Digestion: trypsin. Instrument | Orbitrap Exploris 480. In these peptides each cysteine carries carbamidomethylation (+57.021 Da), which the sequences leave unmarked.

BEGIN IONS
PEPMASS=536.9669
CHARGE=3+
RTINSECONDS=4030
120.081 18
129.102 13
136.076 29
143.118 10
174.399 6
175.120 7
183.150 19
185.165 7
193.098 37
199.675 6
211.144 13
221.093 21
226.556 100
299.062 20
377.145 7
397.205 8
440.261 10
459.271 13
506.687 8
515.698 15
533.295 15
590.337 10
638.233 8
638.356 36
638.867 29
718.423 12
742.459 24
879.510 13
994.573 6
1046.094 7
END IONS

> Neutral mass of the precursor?
The neutral mass is 1607.879 Da, from (m/z − 1.00728) × 3.

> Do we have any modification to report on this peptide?
Negative.

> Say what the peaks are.
175.120 = y1 | 459.271 = y4 | 742.459 = y7 | 879.510 = y8 | 440.261 = y8^2 | 533.295 = y10^2 | 638.356 = y12^2 | 221.093 = b2 | 193.098 = a2 | 136.076 = Y immonium

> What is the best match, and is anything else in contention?
  GYIPLADHGLIGNLR: high